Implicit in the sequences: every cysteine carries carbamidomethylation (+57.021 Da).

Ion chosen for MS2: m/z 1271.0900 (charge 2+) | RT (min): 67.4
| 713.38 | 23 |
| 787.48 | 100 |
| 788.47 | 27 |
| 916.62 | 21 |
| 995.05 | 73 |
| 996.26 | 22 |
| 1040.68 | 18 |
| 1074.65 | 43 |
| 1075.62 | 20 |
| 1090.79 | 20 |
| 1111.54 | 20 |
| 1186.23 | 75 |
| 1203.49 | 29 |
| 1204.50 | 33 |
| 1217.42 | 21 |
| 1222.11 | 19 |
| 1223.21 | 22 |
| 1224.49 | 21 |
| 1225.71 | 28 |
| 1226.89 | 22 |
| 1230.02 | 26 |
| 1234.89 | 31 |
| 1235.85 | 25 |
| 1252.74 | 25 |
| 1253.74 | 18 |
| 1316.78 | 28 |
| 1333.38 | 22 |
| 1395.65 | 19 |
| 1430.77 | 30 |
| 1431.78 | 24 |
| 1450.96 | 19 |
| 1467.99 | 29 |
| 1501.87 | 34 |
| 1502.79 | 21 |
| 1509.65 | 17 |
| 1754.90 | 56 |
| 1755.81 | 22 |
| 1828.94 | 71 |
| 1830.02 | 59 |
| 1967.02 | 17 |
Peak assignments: 787.48 is y6; 916.62 is y7; 1074.65 is y9; 1316.78 is y11; 1430.77 is y12; 1501.87 is y13; 1828.94 is y16; 1186.23 is y21^2; 713.38 is b7; 1040.68 is b10; 1111.54 is b11; 1225.71 is b12; 1754.90 is b17; 788.47 is y6 isotope; 1075.62 is y9 isotope; 1226.89 is b12 isotope; 1431.78 is y12 isotope; 1502.79 is y13 isotope; 1755.81 is b17 isotope; 1830.02 is y16 isotope
Suggested sequence: LGPQDSDPTEANLESAEPELCIR
Probability correct: 0.90
Mods: only the fixed ones
Backbone bonds with an ion: 8 of 22
Neutral mass: 2540.165 Da
Stretches of unproven order: L1-G2, P3-D7, P8-E10, L13-E14, S15-A16, P18-R23

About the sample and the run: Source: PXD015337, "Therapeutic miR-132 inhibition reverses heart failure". Source organism: Rattus norvegicus. Experimental condition: material: neonatal rat cardiomyocytes, membrane protein fraction. Protease used: trypsin. The mass spectrometer was Orbitrap Fusion Lumos. MS2 resolution: low (0.5 m/z tolerance).